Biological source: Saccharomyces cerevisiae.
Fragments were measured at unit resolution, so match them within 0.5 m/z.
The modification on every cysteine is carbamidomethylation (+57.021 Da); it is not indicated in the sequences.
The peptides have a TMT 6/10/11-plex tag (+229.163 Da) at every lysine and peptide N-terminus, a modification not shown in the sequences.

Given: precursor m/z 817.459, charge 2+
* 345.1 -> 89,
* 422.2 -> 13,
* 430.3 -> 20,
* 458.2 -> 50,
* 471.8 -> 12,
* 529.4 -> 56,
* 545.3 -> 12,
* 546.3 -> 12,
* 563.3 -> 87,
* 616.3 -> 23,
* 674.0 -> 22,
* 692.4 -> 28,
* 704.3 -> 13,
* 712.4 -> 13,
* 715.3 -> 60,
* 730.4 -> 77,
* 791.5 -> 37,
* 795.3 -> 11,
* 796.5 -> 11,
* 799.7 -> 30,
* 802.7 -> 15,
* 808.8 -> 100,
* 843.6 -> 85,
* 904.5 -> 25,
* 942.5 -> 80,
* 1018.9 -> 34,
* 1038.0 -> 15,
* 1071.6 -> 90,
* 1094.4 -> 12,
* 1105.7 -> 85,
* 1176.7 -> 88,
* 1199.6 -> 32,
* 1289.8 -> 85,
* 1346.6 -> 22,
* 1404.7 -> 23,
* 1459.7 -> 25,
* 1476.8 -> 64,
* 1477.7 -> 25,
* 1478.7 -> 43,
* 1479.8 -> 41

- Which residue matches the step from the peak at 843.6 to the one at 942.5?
  Gap: 98.9 | Match: valine (V) | Residue mass: 99.1

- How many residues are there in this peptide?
  13 residues in total.

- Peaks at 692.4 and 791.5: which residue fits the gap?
  The distance between the peaks is 99.1, which fits the residue mass of valine (V), 99.1.

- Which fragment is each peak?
  y6 692.4
y7 791.5
y8 904.5
y9 1018.9
b2 430.3
b3 545.3
b4 616.3
b5 730.4
b6 843.6
b7 942.5
b12 1459.7
b5-H2O 712.4
parent-H2O(2+) 808.8

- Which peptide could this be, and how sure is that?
  LSDANLVLM(+15.99)GTVR [good]; or DLASNLVEQFLR [speculative]

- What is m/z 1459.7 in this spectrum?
  m/z 1459.7: b12, the first 12 residues (LSDANLVLMGTV), charge 1+.

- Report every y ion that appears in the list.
  y6, y7, y8 and y9.

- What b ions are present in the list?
  b2, b3, b4, b5, b6, b7 and b12.